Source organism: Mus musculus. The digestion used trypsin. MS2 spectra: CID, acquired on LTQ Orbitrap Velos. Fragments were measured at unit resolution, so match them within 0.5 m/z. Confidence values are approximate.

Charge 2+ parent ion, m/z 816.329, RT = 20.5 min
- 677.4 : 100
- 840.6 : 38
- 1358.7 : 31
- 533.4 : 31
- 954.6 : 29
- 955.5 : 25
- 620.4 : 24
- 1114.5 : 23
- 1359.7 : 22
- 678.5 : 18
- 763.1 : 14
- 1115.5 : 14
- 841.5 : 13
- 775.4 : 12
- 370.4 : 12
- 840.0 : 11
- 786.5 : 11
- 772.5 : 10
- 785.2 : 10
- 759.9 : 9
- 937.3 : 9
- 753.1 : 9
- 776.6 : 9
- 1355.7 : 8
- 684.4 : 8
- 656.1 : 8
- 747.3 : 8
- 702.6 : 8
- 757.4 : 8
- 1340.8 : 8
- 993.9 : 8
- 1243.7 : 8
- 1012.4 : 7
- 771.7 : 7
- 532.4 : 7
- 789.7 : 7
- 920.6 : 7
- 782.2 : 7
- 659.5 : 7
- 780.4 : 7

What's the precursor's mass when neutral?
M = (m/z − 1.00728) × 2 = 1630.643 Da.

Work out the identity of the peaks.
mz,ion
370.4,y3
533.4,y4
620.4,y5
677.4,y6
840.6,y7
954.6,y8
1114.5,y9
1243.7,y10
1358.7,y11
759.9,y12(2+)
1012.4,b8
659.5,y6-H2O
1340.8,y11-H2O
775.4,b6-NH3
937.3,b7-H2O
841.5,y7+i
1115.5,y9+i
1359.7,y11+i

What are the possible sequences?
IC(cam)DEC(cam)NYGSYQGR(+10) [0.99]

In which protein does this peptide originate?
PHD finger-like domain-containing protein 5A (Phf5a, P83870), residues 45 to 57.

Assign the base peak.
Peak m/z 677.4 -> y6: the last 6 residues (GSYQGR), charge 1+.